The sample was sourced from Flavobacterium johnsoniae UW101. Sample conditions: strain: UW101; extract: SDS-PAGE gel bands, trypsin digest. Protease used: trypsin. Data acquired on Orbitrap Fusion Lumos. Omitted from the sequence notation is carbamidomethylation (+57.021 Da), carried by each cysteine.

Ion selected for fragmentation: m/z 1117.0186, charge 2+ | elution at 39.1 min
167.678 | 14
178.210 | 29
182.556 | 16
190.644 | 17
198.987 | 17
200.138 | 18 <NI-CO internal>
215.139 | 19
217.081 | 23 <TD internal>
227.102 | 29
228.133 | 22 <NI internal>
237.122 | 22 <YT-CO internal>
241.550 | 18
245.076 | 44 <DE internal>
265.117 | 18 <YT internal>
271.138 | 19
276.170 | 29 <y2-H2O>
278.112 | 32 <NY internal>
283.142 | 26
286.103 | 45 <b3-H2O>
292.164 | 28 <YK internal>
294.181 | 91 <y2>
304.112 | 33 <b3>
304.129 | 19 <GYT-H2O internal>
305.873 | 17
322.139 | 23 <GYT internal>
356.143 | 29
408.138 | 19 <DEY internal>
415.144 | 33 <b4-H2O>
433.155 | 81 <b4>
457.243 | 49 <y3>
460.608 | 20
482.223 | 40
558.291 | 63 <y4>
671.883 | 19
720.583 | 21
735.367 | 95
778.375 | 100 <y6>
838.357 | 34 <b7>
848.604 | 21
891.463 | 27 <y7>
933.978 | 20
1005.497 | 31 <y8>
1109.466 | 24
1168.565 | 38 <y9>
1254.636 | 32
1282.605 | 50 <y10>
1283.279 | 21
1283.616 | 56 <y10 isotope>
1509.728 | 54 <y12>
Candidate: STDEYKNINYNIGYTYFK
Confidence in the match: almost certain
Chemical formula: C103H145N23O33
Precursor error: -6.7 ppm
Explained intensity: 66%
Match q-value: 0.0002
Organism: Flavobacterium johnsoniae
Neutral mass: 2232.023 Da
Order not shown by the fragments: S1-D3, Y5-K6, G13-Y14, F17-K18